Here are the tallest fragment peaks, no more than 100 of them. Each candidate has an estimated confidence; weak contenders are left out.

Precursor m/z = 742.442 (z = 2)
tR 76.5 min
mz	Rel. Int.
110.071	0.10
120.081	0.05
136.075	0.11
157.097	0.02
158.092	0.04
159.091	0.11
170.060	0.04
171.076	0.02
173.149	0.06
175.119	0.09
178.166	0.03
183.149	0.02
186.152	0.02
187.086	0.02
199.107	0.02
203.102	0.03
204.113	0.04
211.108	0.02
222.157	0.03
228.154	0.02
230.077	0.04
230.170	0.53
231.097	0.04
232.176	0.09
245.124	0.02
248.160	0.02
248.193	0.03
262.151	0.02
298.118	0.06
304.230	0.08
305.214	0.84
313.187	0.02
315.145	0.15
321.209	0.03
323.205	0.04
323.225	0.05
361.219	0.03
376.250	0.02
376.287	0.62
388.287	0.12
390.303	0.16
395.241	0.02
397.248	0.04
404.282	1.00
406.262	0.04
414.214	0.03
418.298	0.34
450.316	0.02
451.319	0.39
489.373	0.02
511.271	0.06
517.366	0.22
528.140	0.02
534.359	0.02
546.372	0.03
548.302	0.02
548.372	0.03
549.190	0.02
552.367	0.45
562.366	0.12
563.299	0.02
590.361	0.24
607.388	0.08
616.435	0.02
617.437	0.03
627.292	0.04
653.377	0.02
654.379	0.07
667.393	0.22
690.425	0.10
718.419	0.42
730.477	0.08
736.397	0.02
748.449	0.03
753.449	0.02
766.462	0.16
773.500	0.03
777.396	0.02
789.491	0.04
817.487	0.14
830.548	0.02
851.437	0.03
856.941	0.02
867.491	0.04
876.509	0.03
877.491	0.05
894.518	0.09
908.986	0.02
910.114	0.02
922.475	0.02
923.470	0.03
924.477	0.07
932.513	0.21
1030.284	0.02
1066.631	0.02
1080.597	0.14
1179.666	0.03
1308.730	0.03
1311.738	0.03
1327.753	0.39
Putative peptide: [+304.2071]-VWQVDTK[+304.2071]
Match confidence: almost certain
PTMs: a TMTpro tag on the N-terminus and a TMTpro tag on K7
Elemental formula: C56[13C]14H112N12[15N]4O18
Theoretical neutral mass: 1482.8692 Da
Precursor neutral mass: 1482.869 Da
Fragment ions:
159.091 imm W
305.214 tag ion
315.145 int. WQ
376.287 a1
404.282 b1
414.214 int. WQV
451.319 y1
534.359 y2-H2O
552.367 y2
562.366 a2
590.361 b2
667.393 y3
690.425 a3
718.419 b3
748.449 y4-H2O
766.462 y4
789.491 a4
817.487 b4
876.509 y5-H2O
877.491 y5-NH3
894.518 y5
932.513 b5
1080.597 y6

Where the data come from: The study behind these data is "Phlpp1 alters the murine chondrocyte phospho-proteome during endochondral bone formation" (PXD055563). The sample was prepared from Mus musculus. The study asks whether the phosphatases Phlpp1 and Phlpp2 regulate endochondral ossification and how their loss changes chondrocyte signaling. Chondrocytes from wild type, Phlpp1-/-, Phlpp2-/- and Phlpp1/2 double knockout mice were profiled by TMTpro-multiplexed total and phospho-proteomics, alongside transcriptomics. Conditions of this sample: material: chondrocytes; extract: total protein (unenriched); fraction: 01. Protease for the digest: trypsin. Instrument: Orbitrap Fusion Lumos.